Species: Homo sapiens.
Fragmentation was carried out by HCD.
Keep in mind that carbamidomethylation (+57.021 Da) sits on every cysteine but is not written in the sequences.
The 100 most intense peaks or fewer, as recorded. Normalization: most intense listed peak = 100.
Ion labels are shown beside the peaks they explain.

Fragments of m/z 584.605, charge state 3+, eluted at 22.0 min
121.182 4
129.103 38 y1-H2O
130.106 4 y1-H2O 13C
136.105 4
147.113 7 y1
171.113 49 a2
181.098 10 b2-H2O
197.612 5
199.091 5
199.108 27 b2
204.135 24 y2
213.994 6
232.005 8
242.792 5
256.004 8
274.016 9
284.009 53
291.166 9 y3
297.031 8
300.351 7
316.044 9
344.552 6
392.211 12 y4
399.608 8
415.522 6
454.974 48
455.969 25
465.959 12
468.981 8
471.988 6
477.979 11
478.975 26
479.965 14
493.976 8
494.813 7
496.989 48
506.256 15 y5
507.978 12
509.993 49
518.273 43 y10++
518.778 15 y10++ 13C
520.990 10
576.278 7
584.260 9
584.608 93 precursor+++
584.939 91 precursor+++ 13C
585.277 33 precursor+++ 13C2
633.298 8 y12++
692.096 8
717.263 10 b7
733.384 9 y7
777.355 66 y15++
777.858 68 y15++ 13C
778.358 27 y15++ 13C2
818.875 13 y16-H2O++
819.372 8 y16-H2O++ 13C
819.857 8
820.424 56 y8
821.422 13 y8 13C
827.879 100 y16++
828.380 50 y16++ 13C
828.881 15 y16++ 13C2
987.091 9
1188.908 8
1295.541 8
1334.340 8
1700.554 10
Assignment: PTSSNDDSKSNLNTSGK
How sure: 99%
Modifications: none; Share of listed intensity explained: 64%; Order not shown by the fragments: S3-N5, S8-K9, N11-L12